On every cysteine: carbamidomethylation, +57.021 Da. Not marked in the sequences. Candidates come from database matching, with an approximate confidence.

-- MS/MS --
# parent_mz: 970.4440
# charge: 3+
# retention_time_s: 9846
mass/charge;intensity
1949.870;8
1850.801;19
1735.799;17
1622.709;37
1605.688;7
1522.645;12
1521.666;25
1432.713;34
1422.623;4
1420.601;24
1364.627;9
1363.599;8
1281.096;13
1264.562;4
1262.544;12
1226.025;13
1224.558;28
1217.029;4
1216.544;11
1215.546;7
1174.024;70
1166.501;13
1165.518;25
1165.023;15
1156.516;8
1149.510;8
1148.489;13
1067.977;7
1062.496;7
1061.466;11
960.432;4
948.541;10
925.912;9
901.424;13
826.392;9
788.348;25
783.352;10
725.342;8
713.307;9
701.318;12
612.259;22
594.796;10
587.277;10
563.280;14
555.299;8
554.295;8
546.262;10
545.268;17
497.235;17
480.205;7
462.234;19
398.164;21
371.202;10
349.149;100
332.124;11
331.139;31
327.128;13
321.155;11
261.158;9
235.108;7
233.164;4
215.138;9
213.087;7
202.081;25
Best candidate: NSFLTPDNAVDITTGTNSCLSNSEHSK
Match probability: 99%
Precursor mass error: -1.5 ppm
Source protein: Zinc finger and BTB domain-containing protein 39 (ZBTB39, O15060)
Residues: 258-284
Order not shown by the fragments: N1-S2, P6-D7, N8-A9, S23-E24, H25-K27
Explained peaks: 371.202 [y3+] | 587.277 [y5+] | 701.318 [y6+] | 788.348 [y7+] | 901.424 [y8+] | 1061.466 [y9+] | 1148.489 [y10+] | 1262.544 [y11+] | 1363.599 [y12+] | 1420.601 [y13+] | 1521.666 [y14+] | 1622.709 [y15+] | 1735.799 [y16+] | 1850.801 [y17+] | 925.912 [y17++] | 1949.870 [y18+] | 1067.977 [y20++] | 1174.024 [y22++] | 1224.558 [y23++] | 1281.096 [y24++] | 202.081 [b2+] | 349.149 [b3+] | 462.234 [b4+] | 563.280 [b5+] | 960.432 [b9+] | 1605.688 [y15-NH3+] | 1165.023 [y22-H2O++] | 1165.518 [y22-NH3++] | 1215.546 [y23-H2O++] | 331.139 [b3-H2O+] | 332.124 [b3-NH3+] | 545.268 [b5-H2O+] | 546.262 [b5-NH3+] | 1156.516 [b11-H2O+] | 321.155 [a3+] | 213.087 [int(PD)] | 215.138 [int(LT)] | 233.164 [int(FL-CO)] | 235.108 [int(SF)] | 261.158 [int(FL)] | 327.128 [int(PDN)] | 398.164 [int(PDNA)] | 497.235 [int(PDNAV)] | 612.259 [int(PDNAVD)]

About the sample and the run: Species: Homo sapiens. Sample details: strain: K562; treatment: none (nuclear proteome); extract: nuclear extract, FASP digest; method: label-free, SAX fractionation; fraction: SAX pH 8. The digesting enzyme was trypsin. Which fragmentation method? HCD.